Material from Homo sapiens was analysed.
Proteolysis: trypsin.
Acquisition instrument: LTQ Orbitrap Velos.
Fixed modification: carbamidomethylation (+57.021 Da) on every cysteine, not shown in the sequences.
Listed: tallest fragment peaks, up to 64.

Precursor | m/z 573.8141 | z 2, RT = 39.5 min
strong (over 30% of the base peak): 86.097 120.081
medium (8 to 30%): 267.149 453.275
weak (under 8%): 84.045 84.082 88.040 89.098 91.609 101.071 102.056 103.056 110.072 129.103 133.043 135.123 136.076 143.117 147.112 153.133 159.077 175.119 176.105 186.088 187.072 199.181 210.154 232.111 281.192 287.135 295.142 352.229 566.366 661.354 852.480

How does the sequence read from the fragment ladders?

Precursor neutral mass is 1145.614 Da (m/z 573.8141, charge state 2+).

y ions: C-terminus first, starting mass water plus a proton (19.018):
y1 153.133: +134.115 = K(+6.02)
y2 210.154: +57.021 = G
y3 281.192: +71.038 = A
y4 352.229: +71.037 = A
y5 453.275: +101.046 = T
y6 566.366: +113.091 = L/I
y? 852.480: +286.114 = a gap, not read here
From the last y ion to the intact peptide (MH+): 294.14 = possibly F + F

These steps get as far as <294.14><286.114>LTAAGK(+6), leaving the gaps open. Any L could be I.

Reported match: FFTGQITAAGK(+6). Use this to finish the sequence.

294.14: FF, 294.137 by calculation
286.114: TGQ, 286.128 by calculation
Peptide mass: 1145.618 Da (calculated).

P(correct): 99%
Peak labels: 84.045: immonium Q-17, 86.097: immonium L/I, 101.071: immonium Q, 120.081: immonium F, 135.123: y1-18, 153.133: y1, 159.077: TG internal, 186.088: GQ internal, 210.154: y2, 267.149: a2, 281.192: y3, 287.135: TGQ internal, 295.142: b2, 352.229: y4, 453.275: y5, 566.366: y6, 852.480: y9